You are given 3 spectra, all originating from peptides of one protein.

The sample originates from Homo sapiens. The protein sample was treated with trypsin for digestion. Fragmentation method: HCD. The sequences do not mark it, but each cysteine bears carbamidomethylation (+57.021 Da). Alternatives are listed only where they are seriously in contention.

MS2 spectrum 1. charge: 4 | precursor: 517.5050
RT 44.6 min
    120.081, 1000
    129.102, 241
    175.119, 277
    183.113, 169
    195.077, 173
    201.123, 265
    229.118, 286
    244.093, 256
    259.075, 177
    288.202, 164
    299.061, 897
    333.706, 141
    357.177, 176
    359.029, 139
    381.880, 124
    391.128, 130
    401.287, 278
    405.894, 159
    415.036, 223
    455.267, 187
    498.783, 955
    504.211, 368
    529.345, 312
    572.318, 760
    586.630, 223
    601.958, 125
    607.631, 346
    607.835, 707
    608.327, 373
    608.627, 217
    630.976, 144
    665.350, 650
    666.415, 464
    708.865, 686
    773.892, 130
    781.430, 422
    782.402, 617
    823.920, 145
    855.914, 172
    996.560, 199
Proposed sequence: LDQM[+15.9949]FSDAFSKDHQLLR
Confidence in the match: 99%
Explained peaks: 120.081: imm. F, 175.119: y1, 201.123: a2, 229.118: b2, 244.093: internal-DQ, 288.202: y2, 333.706: y5^2, 357.177: b3, 381.880: y9^3, 391.128: internal-DQM[+15.9949], 401.287: y3, 455.267: y7^2, 498.783: y8^2, 504.211: b4, 529.345: y4, 572.318: y9^2, 607.835: y10^2, 665.350: y11^2, 708.865: y12^2, 773.892: y13-NH3^2, 781.430: y6, 782.402: y13^2, 823.920: y14-CH4SO^2, 855.914: y14^2, 996.560: y8

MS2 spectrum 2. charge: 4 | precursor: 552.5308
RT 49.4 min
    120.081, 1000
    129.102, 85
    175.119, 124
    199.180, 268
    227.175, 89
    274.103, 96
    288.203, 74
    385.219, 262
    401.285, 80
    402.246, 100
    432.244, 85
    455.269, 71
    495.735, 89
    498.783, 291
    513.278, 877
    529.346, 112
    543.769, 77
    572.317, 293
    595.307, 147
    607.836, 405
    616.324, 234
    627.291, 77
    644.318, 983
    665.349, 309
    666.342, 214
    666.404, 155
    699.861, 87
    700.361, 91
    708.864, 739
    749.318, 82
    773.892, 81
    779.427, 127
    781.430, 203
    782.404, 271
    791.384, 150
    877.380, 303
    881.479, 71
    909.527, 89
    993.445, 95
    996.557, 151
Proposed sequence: RLDQMFSDAFSKDHQLLR
Confidence in the match: 99%
Explained peaks: 120.081: imm. F, 175.119: y1, 199.180: internal-LL-CO, 227.175: internal-LL, 274.103: internal-SDA, 288.203: y2, 385.219: b3, 401.285: y3, 455.269: y7^2, 498.783: y8^2, 513.278: b4, 529.346: y4, 572.317: y9^2, 607.836: y10^2, 616.324: a5, 627.291: b5-NH3, 644.318: b5, 665.349: y11^2, 666.404: y5, 699.861: y12-H2O^2, 700.361: y12-H2O^2 isotope, 708.864: y12^2, 773.892: y13-NH3^2, 781.430: y6, 782.404: y13^2, 791.384: b6, 909.527: y7, 993.445: b8, 996.557: y8

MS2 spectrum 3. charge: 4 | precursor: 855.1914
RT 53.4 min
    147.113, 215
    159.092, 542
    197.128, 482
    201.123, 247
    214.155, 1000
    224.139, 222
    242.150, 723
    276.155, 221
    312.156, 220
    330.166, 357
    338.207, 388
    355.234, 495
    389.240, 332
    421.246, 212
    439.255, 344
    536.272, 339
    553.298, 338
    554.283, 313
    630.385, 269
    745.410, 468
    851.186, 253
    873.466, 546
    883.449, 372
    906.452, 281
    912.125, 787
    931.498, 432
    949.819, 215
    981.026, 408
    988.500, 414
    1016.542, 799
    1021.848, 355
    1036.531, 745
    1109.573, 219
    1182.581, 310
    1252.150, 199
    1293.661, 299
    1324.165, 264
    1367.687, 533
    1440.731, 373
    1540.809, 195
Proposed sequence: QLITDISGSGNNWAVGHKVFGSLYQDQILEK
Confidence in the match: 99%
Explained peaks: 147.113: y1, 159.092: imm. W, 201.123: internal-IS, 214.155: a2, 224.139: b2-H2O, 242.150: b2, 276.155: y2, 312.156: internal-ITD-H2O, 330.166: internal-ITD, 338.207: b3-NH3, 355.234: b3, 389.240: y3, 439.255: b4-NH3, 553.298: b5-H2O, 554.283: b5-NH3, 630.385: y5, 745.410: y6, 873.466: y7, 912.125: y25^3, 931.498: y16^2, 949.819: y26^3, 981.026: y17^2, 1016.542: y18^2, 1021.848: y28^3, 1036.531: y8, 1182.581: b12-H2O, 1252.150: y22^2, 1293.661: y11, 1324.165: y24^2, 1367.687: y25^2, 1440.731: y12

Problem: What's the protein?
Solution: Tubulin epsilon chain (TUBE1, Q9UJT0).

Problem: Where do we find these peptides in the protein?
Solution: QLITDISGSGNNWAVGHKVFGSLYQDQILEK (97-127), RLDQMFSDAFSKDHQLLR (318-335), LDQMFSDAFSKDHQLLR (319-335).

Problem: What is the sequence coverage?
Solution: covered=49; length=475 residues; coverage=10%